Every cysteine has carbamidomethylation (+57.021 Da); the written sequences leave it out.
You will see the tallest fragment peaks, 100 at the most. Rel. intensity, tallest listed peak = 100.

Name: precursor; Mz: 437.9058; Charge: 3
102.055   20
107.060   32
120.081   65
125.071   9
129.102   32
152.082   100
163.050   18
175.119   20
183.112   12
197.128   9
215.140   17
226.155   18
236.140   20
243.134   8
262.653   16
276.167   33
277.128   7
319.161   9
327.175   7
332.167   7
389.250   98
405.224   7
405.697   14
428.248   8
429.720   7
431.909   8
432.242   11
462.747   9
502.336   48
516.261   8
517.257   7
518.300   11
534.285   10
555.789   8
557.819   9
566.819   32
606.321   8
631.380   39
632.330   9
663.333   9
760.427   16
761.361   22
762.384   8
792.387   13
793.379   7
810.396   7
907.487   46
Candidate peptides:
#1 [Acetyl]-HPKFEEILTR, 99%
Modified residues: acetylation on the N-terminus; Molecular formula: C60H94N16O17; Share of listed intensity explained: 71%; Protein's organism: Homo sapiens; Observed mass: 1310.696 Da; Order not shown by the fragments: none
Ion assignments: 102.055 imm E; 120.081 imm F; 152.082 a1; 175.119 y1; 197.128 int(LT-H2O); 215.140 int(LT); 226.155 int(PK); 243.134 int(EI); 276.167 y2; 277.128 b2; 332.167 b5-H2O 2+; 389.250 y3; 405.224 b3; 405.697 b6 2+; 431.909 precursor-H2O 3+; 432.242 precursor-H2O 3+ isotope; 502.336 y4; 518.300 y8 2+; 534.285 b4-H2O; 557.819 y9-H2O 2+; 566.819 y9 2+; 631.380 y5; 663.333 b5-H2O; 760.427 y6; 907.487 y7

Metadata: The sample is from Homo sapiens. Peptides were produced with trypsin as the protease. The technique used to fragment the peptides was HCD.